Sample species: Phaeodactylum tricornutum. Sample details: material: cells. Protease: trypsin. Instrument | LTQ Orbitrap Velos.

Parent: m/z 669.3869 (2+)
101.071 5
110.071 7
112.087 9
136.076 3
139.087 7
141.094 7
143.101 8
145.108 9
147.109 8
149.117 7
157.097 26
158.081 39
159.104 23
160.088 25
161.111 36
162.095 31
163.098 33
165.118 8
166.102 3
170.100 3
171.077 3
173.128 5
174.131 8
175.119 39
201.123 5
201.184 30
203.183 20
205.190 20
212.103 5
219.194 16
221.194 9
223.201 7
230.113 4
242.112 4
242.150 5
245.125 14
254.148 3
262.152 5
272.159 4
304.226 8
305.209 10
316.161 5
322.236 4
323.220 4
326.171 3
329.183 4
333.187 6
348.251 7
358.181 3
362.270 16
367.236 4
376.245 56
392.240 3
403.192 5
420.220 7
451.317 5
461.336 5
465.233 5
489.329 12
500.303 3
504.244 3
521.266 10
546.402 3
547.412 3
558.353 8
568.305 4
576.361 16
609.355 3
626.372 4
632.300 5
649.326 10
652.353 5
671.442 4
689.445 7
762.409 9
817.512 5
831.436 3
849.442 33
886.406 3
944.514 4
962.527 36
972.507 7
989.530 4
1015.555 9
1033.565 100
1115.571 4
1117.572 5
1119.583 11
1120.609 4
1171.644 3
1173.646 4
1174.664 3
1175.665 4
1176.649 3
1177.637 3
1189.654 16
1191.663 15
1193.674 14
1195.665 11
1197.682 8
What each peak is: y1 at 175.119, y2 at 262.152, y3 at 333.187, y4 at 420.220, y5 at 521.266, y6 at 649.326, y7 at 762.409, y8 at 849.442, y9 at 962.527, b1 at 376.245, b2 at 489.329, b3 at 576.361, b4 at 689.445, b5 at 817.512, y2-NH3 at 245.125, y3-NH3 at 316.161, y4-NH3 at 403.192, y5-NH3 at 504.244, y6-NH3 at 632.300, y8-H2O at 831.436, y9-H2O at 944.514, b3-H2O at 558.353, b4-H2O at 671.442, a1 at 348.251, a2 at 461.336, internal SLQ at 329.183, Q immonium at 101.071, R-NH3 immonium at 112.087
Match: [iTRAQ8plex]-ALSLQTSASR (99%)
Modifications: an iTRAQ 8-plex tag on the N-terminus | Chemical formula: C49[13C]7H100N17[15N]O19 | Monoisotopic mass: 1336.7617 Da | Cleavages seen: 9 of 9 | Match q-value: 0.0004 | Precursor neutral mass: 1336.759 Da | Order not fixed by the main ion series: none